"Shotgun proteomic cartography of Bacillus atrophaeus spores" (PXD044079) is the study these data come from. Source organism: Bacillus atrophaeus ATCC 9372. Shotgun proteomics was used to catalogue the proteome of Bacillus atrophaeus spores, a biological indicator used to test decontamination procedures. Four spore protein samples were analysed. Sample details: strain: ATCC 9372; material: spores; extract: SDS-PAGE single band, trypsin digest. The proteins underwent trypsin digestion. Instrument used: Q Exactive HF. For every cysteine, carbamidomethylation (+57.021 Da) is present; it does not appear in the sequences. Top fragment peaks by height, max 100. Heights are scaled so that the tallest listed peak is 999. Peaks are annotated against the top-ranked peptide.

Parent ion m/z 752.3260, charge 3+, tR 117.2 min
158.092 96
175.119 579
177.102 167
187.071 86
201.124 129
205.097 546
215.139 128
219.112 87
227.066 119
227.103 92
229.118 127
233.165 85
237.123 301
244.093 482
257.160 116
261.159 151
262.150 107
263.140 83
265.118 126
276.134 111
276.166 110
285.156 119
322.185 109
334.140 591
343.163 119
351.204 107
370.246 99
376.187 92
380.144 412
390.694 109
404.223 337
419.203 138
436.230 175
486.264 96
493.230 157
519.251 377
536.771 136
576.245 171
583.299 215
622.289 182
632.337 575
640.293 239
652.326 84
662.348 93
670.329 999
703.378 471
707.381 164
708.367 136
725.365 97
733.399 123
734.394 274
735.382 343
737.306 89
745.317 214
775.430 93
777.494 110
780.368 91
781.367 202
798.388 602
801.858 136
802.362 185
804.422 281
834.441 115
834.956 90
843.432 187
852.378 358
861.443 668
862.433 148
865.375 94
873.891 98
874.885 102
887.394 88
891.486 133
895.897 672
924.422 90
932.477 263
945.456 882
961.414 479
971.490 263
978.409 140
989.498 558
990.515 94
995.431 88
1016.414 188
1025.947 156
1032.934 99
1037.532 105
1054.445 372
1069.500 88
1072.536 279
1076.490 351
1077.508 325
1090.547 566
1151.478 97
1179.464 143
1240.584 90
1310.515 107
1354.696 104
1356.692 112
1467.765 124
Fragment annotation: -
Shortlist: none found
Measured neutral mass: 2253.956 Da